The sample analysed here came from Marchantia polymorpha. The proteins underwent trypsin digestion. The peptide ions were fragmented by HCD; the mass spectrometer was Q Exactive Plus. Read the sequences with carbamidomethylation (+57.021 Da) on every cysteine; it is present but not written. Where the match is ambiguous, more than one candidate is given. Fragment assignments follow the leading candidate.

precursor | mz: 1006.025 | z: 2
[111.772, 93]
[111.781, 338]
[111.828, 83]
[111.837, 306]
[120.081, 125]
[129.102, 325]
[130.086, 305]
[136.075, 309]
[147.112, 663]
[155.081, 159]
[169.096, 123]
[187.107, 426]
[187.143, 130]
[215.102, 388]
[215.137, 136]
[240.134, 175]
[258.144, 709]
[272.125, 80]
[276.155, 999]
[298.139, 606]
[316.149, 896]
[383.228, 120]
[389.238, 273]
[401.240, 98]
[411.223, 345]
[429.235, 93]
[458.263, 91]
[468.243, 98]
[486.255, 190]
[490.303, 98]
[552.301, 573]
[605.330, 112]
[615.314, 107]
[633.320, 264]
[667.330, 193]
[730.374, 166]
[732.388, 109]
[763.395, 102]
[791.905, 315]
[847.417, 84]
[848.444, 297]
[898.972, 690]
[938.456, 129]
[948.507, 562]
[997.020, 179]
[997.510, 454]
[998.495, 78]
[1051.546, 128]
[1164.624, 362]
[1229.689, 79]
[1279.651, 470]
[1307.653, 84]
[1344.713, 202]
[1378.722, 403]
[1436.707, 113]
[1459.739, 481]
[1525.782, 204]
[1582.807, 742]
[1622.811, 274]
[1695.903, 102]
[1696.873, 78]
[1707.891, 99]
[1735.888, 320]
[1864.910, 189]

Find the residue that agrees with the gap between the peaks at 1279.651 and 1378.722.
Gap 99.071: valine (V), residue mass 99.068.

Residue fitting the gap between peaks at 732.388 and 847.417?
Spacing 115.029 -> aspartate (D), residue mass 115.027.

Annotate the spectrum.
147.112 = y1 +K, 276.155 = y2 +E, 389.238 = y3 +I, 552.301 = y4 +Y, 667.330 = y5 +D, 938.456 = y7 +RD, 1051.546 = y8 +L, 1164.624 = y9 +L, 1279.651 = y10 +D, 1378.722 = y11 +V, 1525.782 = y12 +F, 763.395 = y12 2+, 1582.807 = y13 +G, 791.905 = y13 2+, 1695.903 = y14 +L, 848.444 = y14 2+, 898.972 = y15 2+ +T, 948.507 = y16 2+ +V, 215.102 = b2 +DV, 316.149 = b3 +T, 429.235 = b4 +L, 486.255 = b5 +G, 633.320 = b6 +F, 732.388 = b7 +V, 847.417 = b8 +D, 1229.689 = b11 +LLR, 1344.713 = b12 +D, 1459.739 = b13 +D, 730.374 = b13 2+, 1622.811 = b14 +Y, 1735.888 = b15 +I, 129.102 = y1-H2O, 130.086 = y1-NH3, 258.144 = y2-H2O, 298.139 = b3-H2O, 411.223 = b4-H2O, 468.243 = b5-H2O, 615.314 = b6-H2O, 187.107 = a2, 401.240 = a4, 458.263 = a5, 605.330 = a6, 1707.891 = a15, 997.020 = p-H2O 2+, 997.510 = p-NH3 2+, 187.143 = internal TL-CO, 215.137 = internal TL, 120.081 = immonium F, 136.075 = immonium Y

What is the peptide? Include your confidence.
DVTLGFVDLLRDDYIEK 0.99

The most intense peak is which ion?
m/z 276.155 is y2: the last 2 residues (EK), charge 1+.

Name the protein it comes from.
Ribulose bisphosphate carboxylase large chain (rbcL, S4UKY1), residues 293 to 309.

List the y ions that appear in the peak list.
y1, y2, y3, y4, y5, y7, y8, y9, y10, y11, y12, y13, y14, y15 and y16.